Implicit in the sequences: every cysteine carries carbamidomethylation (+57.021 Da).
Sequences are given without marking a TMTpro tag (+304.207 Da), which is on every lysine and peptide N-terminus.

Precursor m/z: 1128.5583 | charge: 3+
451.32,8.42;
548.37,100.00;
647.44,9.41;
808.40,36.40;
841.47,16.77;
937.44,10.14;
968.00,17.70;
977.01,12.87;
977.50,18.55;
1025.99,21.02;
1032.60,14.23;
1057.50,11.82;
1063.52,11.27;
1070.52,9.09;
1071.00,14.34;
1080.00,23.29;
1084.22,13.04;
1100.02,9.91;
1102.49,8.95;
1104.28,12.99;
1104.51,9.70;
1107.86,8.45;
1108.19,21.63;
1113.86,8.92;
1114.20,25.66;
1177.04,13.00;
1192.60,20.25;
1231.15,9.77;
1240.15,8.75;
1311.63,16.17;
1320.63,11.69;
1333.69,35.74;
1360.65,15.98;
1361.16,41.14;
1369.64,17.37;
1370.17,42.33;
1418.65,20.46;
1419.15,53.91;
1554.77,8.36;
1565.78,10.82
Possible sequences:
  TSEADEGVVGKS[+79.9663]SDGEDEQQVPK | tentative
  TSEADEGVVGKSS[+79.9663]DGEDEQQVPK | doubtful
Same sequence; the site is what is uncertain.
Taxon: Mus musculus
Explained peaks (top candidate): 451.32: y(1) | 548.37: y(2) | 647.44: y(3) | 1032.60: y(6) | 1333.69: y(9) | 808.40: b(5) | 937.44: b(6) | 1192.60: b(9) | 841.47: b(11)^2 | 1025.99: b(14)^2 | 1418.65: b(21)^2 | 977.01: b(14)-98^2 | 977.50: b(14)-98^2 iso1 | 1419.15: b(21)^2 iso1

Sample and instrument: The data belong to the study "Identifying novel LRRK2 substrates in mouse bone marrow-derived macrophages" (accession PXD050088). This one is from Mus musculus. Sample conditions: material: bone marrow-derived macrophages. Cleavage enzyme: trypsin. MS/MS on Orbitrap Eclipse, fragmentation by CID.